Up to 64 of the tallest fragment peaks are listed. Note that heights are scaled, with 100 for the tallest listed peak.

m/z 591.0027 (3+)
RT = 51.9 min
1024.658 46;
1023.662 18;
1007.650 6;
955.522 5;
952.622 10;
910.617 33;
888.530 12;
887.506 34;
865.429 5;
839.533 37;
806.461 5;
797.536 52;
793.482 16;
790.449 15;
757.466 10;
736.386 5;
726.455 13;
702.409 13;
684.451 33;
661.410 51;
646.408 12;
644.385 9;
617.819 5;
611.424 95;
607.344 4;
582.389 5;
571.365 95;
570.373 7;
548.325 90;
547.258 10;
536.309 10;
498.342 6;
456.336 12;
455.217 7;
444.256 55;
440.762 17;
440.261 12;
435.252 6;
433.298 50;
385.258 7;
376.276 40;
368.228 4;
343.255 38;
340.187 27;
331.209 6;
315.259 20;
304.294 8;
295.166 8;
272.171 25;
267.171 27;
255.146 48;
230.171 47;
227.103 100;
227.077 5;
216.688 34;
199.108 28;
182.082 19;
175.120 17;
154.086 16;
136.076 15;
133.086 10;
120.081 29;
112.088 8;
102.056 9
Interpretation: [TMT6plex]-FVIGFIEEAC[Carbamidomethyl]K[TMT6plex], good
Precursor error: +4.0 ppm; Protein match: Symplekin scaffold protein (Sympk, A0A0G2K1E5); Residues: 209-219; Species: Rattus norvegicus; Neutral mass: 1769.986 Da; Order not shown by the fragments: F1-G4
Peak identities:
1024.658 46 "n/a";
1023.662 18 "n/a";
1007.650 6 "n/a";
955.522 5 "n/a";
952.622 10 "n/a";
910.617 33 "n/a";
888.530 12 "n/a";
887.506 34 "n/a";
865.429 5 "y5";
839.533 37 "n/a";
806.461 5 "n/a";
797.536 52 "n/a";
793.482 16 "b5";
790.449 15 "n/a";
757.466 10 "n/a";
736.386 5 "y4";
726.455 13 "n/a";
702.409 13 "n/a";
684.451 33 "n/a";
661.410 51 "n/a";
646.408 12 "b4";
644.385 9 "n/a";
617.819 5 "n/a";
611.424 95 "n/a";
607.344 4 "y3";
582.389 5 "n/a";
571.365 95 "n/a";
570.373 7 "n/a";
548.325 90 "n/a";
547.258 10 "n/a";
536.309 10 "y2";
498.342 6 "n/a";
456.336 12 "n/a";
455.217 7 "n/a";
444.256 55 "n/a";
440.762 17 "n/a";
440.261 12 "n/a";
435.252 6 "n/a";
433.298 50 "n/a";
385.258 7 "n/a";
376.276 40 "y1";
368.228 4 "n/a";
343.255 38 "n/a";
340.187 27 "n/a";
331.209 6 "n/a";
315.259 20 "n/a";
304.294 8 "n/a";
295.166 8 "n/a";
272.171 25 "n/a";
267.171 27 "n/a";
255.146 48 "n/a";
230.171 47 "cleaved tag";
227.103 100 "n/a";
227.077 5 "n/a";
216.688 34 "n/a";
199.108 28 "n/a";
182.082 19 "n/a";
175.120 17 "n/a";
154.086 16 "n/a";
136.076 15 "n/a";
133.086 10 "n/a";
120.081 29 "F immonium";
112.088 8 "n/a";
102.056 9 "E immonium"
Another precursor seems to contribute: [TMT6plex]-IIDLIIPR, 2+, precursor 591.40. Ions: y1 175.120, y2 272.171, y3 385.258, b2 456.336, y4 498.342, b3 571.365, y5 611.424, b4 684.451, y6 726.455, b5 797.536, y7 839.533, b6 910.617

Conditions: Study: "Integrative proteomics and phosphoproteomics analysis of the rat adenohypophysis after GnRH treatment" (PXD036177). Organism of origin: Rattus norvegicus. Experimental condition: material: adenohypophysis; multiplexed conditions: negative control and GnRH (gonadorelin) treated. Protease: trypsin. Instrument and fragmentation method: Q Exactive HF, HCD.